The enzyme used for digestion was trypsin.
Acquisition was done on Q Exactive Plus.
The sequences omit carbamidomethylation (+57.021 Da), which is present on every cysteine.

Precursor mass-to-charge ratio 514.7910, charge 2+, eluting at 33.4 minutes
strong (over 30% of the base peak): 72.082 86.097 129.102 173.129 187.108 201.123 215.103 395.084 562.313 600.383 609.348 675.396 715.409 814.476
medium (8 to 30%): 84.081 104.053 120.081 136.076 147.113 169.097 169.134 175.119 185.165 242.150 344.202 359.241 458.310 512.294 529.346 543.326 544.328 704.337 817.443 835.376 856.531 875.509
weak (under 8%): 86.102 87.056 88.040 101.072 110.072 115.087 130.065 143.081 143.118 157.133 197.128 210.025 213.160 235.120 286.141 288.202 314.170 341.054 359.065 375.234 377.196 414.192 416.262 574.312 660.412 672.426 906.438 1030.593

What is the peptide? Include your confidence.
DVVDAAVALR 0.99

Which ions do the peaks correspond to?
immonium V (72.082), immonium L/I (86.097), a1 (88.040), internal AA-CO (115.087), internal AA (143.081), y1 (175.119), a2 (187.108), b2 (215.103), internal AAV (242.150), internal VDA (286.141), y2 (288.202), b3 (314.170), y3 (359.241), y4 (458.310), y5 (529.346), y6 (600.383), y7 (715.409), y8 (814.476)

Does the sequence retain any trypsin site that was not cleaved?
No site was missed.

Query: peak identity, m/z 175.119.
Assignment for m/z 175.119: y1, i.e. the last residue (R), charge 1+.